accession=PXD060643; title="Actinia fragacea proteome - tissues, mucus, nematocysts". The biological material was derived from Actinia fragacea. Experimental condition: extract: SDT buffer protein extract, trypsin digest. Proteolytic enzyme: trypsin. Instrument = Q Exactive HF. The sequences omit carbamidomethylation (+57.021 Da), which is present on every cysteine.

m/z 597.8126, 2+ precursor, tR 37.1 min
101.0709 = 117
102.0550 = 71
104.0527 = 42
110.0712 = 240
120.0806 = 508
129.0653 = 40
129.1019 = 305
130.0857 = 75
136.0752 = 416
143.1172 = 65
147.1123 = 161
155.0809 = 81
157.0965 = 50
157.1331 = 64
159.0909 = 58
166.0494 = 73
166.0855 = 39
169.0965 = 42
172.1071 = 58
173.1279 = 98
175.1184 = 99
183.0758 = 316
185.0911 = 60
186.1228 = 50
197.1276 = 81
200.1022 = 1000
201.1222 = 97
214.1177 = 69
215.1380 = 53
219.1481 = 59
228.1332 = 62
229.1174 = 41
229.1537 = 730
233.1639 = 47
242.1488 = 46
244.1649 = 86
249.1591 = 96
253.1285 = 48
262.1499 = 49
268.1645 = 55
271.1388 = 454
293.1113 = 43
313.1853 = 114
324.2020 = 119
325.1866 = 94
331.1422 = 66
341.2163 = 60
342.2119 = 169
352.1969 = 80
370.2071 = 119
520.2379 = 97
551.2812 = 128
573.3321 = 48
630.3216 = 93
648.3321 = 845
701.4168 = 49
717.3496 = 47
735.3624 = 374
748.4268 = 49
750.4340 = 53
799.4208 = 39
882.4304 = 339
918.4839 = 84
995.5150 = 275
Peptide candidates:
- AQIFSPPSGYK | confident, 99%
Mods: none
Molecular formula: C56H83N13O16
Calculated mass: 1193.6081 Da
Mass error: +2.2 ppm
Intensity explained: 56%
Bond coverage: 6 of 10
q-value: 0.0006
From protein: Integrin alpha-9-like isoform X1 (LOC116307695, A0A6P8J1S0)
Protein positions: 28-38
Neutral mass: 1193.611 Da
Order taken from the database: A1-Q2, P7-Y10
Annotation:
mz,ion
101.0709,Q immonium
120.0806,F immonium
129.1019,y1-H2O
130.0857,y1-NH3
136.0752,Y immonium
147.1123,y1
157.0965,int SP-CO
172.1071,a2
183.0758,b2-NH3
185.0911,int SP
200.1022,b2
242.1488,int QI
313.1853,b3
551.2812,y5
630.3216,y6-H2O
648.3321,y6
717.3496,y7-H2O
735.3624,y7
882.4304,y8
995.5150,y9